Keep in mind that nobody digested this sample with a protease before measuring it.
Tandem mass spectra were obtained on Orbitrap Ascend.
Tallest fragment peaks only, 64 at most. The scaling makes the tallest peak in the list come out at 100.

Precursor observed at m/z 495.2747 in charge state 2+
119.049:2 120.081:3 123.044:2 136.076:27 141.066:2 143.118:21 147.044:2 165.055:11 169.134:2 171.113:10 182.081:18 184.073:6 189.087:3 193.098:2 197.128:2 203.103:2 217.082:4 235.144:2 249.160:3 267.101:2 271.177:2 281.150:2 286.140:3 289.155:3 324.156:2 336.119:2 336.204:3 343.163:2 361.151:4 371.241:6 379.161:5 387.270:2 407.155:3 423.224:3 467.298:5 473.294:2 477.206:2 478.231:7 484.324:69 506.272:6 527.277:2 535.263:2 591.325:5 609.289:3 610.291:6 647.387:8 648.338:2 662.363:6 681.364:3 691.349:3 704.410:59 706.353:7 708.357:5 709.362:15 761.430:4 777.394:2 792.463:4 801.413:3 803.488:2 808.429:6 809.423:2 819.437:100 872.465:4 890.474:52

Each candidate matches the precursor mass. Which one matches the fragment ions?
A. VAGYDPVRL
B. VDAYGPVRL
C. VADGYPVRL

C.

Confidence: 99%
Peak assignments: 387.270 y3, 484.324 y4, 647.387 y5, 704.410 y6, 819.437 y7, 890.474 y8, 171.113 b2, 286.140 b3, 343.163 b4, 271.177 y2-NH3, 467.298 y4-NH3, 872.465 y8-H2O, 143.118 a2, 169.134 int PV-CO, 197.128 int PV, 336.119 int DGY, 407.155 int ADGY, 136.076 imm Y